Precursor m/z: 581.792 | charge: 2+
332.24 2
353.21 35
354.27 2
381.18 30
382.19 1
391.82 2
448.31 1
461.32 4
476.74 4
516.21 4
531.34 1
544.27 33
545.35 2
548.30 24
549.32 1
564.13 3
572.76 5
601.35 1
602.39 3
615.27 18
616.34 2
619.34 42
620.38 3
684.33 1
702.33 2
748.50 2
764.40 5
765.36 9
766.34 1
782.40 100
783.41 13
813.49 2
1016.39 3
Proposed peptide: [Gln->pyro-Glu]-QVGIYASEGQK, probability 99%
Calculated mass: 1161.5666 Da | Backbone bonds with an ion: 7 of 10 | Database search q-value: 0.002 | Protein: Pyruvate dehydrogenase E1 component (HDF16_004463, A0A7W8E5W2) | Residues whose order the peaks leave open: Q1-V2, G3-I4, G9-Q10
Assignments:
332.24 2 y3
353.21 35 a4
354.27 2 unassigned
381.18 30 b4
382.19 1 b4 isotope
391.82 2 unassigned
448.31 1 unassigned
461.32 4 y4
476.74 4 y9++
516.21 4 a5
531.34 1 unassigned
544.27 33 b5
545.35 2 b5 isotope
548.30 24 y5
549.32 1 y5 isotope
564.13 3 unassigned
572.76 5 p-H2O++
601.35 1 y6-H2O
602.39 3 y6-NH3
615.27 18 b6
616.34 2 b6 isotope
619.34 42 y6
620.38 3 y6 isotope
684.33 1 b7-H2O
702.33 2 b7
748.50 2 unassigned
764.40 5 y7-H2O
765.36 9 y7-NH3
766.34 1 y7-NH3 isotope
782.40 100 y7
783.41 13 y7 isotope
813.49 2 unassigned
1016.39 3 b10

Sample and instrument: The material is from Granulicella sp. Sample conditions: strain: 5B5; genome: CP046444; material: cells (cytosolic protein extract); time: day 4 of growth; medium: PSYL5 medium. Proteins were subjected to digestion with trypsin. Recorded with CID fragmentation (instrument: LTQ Orbitrap Velos). Low-resolution MS/MS; allow 0.5 m/z on fragment masses.